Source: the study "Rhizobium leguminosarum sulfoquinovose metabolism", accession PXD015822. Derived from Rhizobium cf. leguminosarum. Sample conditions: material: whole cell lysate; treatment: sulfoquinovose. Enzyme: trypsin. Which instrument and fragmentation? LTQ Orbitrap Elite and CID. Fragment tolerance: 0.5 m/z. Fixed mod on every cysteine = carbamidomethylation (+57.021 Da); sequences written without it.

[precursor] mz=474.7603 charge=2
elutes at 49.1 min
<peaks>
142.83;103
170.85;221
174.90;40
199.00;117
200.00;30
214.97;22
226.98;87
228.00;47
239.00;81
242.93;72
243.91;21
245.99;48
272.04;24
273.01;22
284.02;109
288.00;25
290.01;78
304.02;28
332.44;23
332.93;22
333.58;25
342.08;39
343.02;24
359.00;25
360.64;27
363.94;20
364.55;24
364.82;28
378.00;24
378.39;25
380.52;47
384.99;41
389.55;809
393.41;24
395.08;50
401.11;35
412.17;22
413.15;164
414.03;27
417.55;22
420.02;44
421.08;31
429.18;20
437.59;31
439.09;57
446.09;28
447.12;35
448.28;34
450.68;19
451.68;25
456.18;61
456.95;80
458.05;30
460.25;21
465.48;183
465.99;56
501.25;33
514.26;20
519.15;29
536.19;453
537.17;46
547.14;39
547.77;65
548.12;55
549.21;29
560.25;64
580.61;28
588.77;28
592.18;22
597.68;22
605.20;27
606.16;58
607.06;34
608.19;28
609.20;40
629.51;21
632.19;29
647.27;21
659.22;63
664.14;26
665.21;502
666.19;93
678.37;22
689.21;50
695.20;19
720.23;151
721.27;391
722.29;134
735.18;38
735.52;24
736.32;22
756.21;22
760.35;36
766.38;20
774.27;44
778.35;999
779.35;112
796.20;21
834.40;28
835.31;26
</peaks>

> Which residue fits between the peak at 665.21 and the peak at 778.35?
Measured gap 113.14 versus residue mass 113.08: a match to leucine or isoleucine (L/I).

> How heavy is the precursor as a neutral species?
Evaluating 2 × (m/z − 1.00728) gives 947.506 Da.

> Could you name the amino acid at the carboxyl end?
R = arginine.

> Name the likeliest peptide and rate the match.
* AVIEFVDR [99%]

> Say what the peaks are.
170.85 -> b2, 272.04 -> y2-H2O, 284.02 -> b3, 290.01 -> y2, 389.55 -> y6++, 413.15 -> b4, 414.03 -> b4 M+1, 465.48 -> p-H2O++, 519.15 -> y4-NH3, 536.19 -> y4, 537.17 -> y4 M+1, 560.25 -> b5, 659.22 -> b6, 665.21 -> y5, 666.19 -> y5 M+1, 760.35 -> y6-H2O, 774.27 -> b7, 778.35 -> y6, 779.35 -> y6 M+1